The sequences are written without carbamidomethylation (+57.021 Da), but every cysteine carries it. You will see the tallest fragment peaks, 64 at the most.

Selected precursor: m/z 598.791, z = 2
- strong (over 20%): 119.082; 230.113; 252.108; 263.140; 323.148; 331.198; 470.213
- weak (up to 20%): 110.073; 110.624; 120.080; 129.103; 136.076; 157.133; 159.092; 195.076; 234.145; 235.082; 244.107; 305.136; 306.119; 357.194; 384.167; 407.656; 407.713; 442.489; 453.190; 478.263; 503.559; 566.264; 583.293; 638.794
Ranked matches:
* NHAFLYSTPF (firm, 98%)
Mods: none
Chemical formula: C58H77N13O15
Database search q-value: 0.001
Specificity: one end was not made by the enzyme
Peak identities: 110.073 imm(H); 120.080 imm(F); 136.076 imm(Y); 235.082 b2-17; 252.108 b2; 263.140 y2; 305.136 b3-18; 306.119 b3-17; 323.148 b3; 453.190 b4-17; 470.213 b4; 566.264 b5-17; 583.293 b5

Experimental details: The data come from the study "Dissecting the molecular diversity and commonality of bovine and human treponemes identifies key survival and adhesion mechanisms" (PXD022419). Digested with trypsin. MS/MS acquired on Q Exactive.